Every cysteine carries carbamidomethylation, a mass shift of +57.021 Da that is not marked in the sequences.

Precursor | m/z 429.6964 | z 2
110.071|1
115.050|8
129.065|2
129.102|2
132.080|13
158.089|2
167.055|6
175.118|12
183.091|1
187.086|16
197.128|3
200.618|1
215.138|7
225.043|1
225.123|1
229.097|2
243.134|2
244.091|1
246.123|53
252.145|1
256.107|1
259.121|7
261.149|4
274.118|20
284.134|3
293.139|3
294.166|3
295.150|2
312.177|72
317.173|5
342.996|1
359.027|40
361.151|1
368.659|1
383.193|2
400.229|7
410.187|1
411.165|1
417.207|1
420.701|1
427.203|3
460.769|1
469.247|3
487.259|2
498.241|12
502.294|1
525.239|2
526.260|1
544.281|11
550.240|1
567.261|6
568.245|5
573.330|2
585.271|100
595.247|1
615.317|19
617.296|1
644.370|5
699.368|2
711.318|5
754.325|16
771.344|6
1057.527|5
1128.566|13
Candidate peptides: {"SWSADHR": "99%"}
Bond coverage: 6 of 6
From protein: Dihydrolipoamide acetyltransferase component of pyruvate dehydrogenase complex (Dbct, Q9VXY3)
Taxon: Drosophila melanogaster
Precursor neutral mass: 857.378 Da
Specificity: one end was not made by the enzyme
Interpreted peaks:
110.071	imm H
175.118	y1
246.123	a2
256.107	b2-18
274.118	b2
284.134	y5-18(2+)
293.139	y5(2+)
294.166	y2-18
295.150	y2-17
312.177	y2
361.151	b3
427.203	y3
498.241	y4
567.261	y5-18
568.245	y5-17
585.271	y5
754.325	y6-17
771.344	y6

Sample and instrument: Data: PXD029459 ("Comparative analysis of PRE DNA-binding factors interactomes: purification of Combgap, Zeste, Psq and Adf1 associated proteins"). The sample was sourced from Drosophila melanogaster. Experimental condition: strain: S2 cells; material: nuclear extract; extract: immunoprecipitation eluate. The sample was digested using trypsin. Analysis was carried out on Orbitrap Fusion Lumos.